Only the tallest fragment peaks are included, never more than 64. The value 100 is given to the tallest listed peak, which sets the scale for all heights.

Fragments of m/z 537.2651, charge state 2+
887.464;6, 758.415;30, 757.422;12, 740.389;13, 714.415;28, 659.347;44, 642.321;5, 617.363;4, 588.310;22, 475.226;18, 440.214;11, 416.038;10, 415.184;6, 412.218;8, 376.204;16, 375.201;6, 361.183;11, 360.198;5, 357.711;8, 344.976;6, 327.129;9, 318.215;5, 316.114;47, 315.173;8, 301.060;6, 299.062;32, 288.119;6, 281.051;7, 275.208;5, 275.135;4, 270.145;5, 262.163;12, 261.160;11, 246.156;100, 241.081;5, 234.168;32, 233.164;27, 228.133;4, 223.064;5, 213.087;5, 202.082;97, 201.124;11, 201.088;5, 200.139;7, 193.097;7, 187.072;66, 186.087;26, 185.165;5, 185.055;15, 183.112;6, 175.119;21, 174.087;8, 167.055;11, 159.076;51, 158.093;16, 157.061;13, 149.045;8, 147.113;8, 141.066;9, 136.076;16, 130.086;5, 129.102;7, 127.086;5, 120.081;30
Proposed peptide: DAEVALNN(deam)AR - 95% / DAEVALN(deam)NAR - 5%
Too few site-determining ions to place the modification firmly.
Modifications: deamidation on N8; Formula: C43H72N14O18; Share of listed intensity explained: 44%; Cleavages seen: 8 of 9; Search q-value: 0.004; Protein match: Dynein (PTSG_09935, F2UNK1); Measured neutral mass: 1072.516 Da; Residues whose order the peaks leave open: D1-A2
Peak annotations (first sequence): 175.119 y1 | 246.156 y2 | 361.183 y3 | 475.226 y4 | 588.310 y5 | 659.347 y6 | 758.415 y7 | 887.464 y8 | 187.072 b2 | 316.114 b3 | 415.184 b4 | 158.093 y1-NH3 | 642.321 y6-NH3 | 159.076 a2 | 288.119 a3 | 200.139 internal LN-CO | 201.088 internal AE | 228.133 internal LN

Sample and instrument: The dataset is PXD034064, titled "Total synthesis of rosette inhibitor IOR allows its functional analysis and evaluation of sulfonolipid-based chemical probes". The enzyme used for digestion was trypsin.